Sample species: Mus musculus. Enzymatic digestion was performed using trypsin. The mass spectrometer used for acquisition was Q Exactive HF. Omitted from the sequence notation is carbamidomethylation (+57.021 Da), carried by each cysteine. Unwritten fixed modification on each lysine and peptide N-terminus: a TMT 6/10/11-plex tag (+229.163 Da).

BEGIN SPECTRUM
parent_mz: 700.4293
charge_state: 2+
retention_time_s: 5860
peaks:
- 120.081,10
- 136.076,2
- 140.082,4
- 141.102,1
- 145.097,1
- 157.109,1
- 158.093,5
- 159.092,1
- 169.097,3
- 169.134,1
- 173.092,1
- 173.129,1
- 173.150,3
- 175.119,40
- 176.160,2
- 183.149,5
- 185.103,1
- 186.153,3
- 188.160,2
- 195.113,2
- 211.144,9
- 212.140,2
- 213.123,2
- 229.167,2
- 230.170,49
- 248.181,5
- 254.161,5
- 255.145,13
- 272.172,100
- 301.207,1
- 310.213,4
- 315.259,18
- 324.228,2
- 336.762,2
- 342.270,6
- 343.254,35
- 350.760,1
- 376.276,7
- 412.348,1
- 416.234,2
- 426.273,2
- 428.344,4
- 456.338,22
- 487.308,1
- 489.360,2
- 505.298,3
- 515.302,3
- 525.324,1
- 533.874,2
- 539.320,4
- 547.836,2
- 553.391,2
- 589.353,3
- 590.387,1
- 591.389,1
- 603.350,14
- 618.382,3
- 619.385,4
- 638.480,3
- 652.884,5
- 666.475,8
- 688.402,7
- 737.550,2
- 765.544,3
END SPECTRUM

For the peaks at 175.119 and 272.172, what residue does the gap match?
Gap of 97.053 observed, consistent with residue mass 97.053 for proline (P).

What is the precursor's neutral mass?
1398.844 Da, obtained as 2 × (m/z − 1.00728).

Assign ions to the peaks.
[(175.119, "y(1)"), (272.172, "y(2)"), (343.254, "b(1)"), (456.338, "b(2)"), (553.391, "b(3)"), (666.475, "b(4)"), (765.544, "b(5)"), (157.109, "y(1)-H2O"), (158.093, "y(1)-NH3"), (254.161, "y(2)-H2O"), (255.145, "y(2)-NH3"), (315.259, "a(1)"), (428.344, "a(2)"), (638.480, "a(4)"), (737.550, "a(5)"), (183.149, "LP-CO internal"), (211.144, "LP internal"), (310.213, "PLV internal"), (324.228, "LPL internal"), (120.081, "imm. F"), (230.170, "tag ion")]

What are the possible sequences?
ILPLVFTDPR
ID confidence: very strong